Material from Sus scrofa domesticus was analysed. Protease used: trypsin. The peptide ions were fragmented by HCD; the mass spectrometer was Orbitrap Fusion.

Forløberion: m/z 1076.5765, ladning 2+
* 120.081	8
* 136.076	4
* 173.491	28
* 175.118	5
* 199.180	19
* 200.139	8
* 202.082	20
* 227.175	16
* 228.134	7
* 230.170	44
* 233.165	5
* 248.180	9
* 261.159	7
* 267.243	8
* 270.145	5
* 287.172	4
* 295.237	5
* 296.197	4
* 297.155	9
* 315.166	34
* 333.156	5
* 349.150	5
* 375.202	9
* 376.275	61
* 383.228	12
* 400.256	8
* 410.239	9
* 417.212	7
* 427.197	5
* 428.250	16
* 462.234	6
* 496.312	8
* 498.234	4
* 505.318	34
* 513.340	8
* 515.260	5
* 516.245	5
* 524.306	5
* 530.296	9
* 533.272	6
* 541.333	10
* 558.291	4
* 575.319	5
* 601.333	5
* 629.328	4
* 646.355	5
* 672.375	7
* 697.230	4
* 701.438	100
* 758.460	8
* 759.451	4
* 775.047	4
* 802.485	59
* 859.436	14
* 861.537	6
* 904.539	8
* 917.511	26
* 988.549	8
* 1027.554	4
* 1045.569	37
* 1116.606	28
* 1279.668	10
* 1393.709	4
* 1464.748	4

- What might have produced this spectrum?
  LLSNLFANYAGADTPVEK[TMT6plex], 0.99

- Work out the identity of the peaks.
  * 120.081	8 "F immonium"
* 136.076	4 "Y immonium"
* 173.491	28 "?"
* 175.118	5 "?"
* 199.180	19 "a(2)"
* 200.139	8 "int(NL-CO)"
* 202.082	20 "int(SN)"
* 227.175	16 "b(2)"
* 228.134	7 "int(NL)"
* 230.170	44 "intact tag"
* 233.165	5 "int(LF-CO)"
* 248.180	9 "?"
* 261.159	7 "int(LF)"
* 267.243	8 "?"
* 270.145	5 "?"
* 287.172	4 "?"
* 295.237	5 "?"
* 296.197	4 "b(3)-H2O"
* 297.155	9 "int(LSN-H2O)"
* 315.166	34 "int(LSN)"
* 333.156	5 "int(FAN)"
* 349.150	5 "int(ANY)"
* 375.202	9 "int(NLF)"
* 376.275	61 "y(1)"
* 383.228	12 "?"
* 400.256	8 "a(4)"
* 410.239	9 "b(4)-H2O"
* 417.212	7 "?"
* 427.197	5 "?"
* 428.250	16 "b(4)"
* 462.234	6 "int(SNLF)"
* 496.312	8 "?"
* 498.234	4 "?"
* 505.318	34 "y(2)"
* 513.340	8 "a(5)"
* 515.260	5 "?"
* 516.245	5 "?"
* 524.306	5 "b(5)-NH3"
* 530.296	9 "?"
* 533.272	6 "?"
* 541.333	10 "b(5)"
* 558.291	4 "?"
* 575.319	5 "?"
* 601.333	5 "?"
* 629.328	4 "?"
* 646.355	5 "?"
* 672.375	7 "?"
* 697.230	4 "?"
* 701.438	100 "y(4)"
* 758.460	8 "?"
* 759.451	4 "?"
* 775.047	4 "?"
* 802.485	59 "y(5)"
* 859.436	14 "?"
* 861.537	6 "?"
* 904.539	8 "?"
* 917.511	26 "y(6)"
* 988.549	8 "y(7)"
* 1027.554	4 "y(8)-H2O"
* 1045.569	37 "y(8)"
* 1116.606	28 "y(9)"
* 1279.668	10 "y(10)"
* 1393.709	4 "y(11)"
* 1464.748	4 "y(12)"

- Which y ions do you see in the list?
  y1, y2, y4, y5, y6, y7, y8, y9, y10, y11 and y12.

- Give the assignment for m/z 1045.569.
  Ion y(8) is the peak at m/z 1045.569: the last 8 residues (GADTPVEK), charge 1+.

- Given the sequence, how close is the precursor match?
  The error is -1.4 ppm relative to the theoretical m/z of 1076.5780.

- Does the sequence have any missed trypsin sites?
  Missed sites: 0.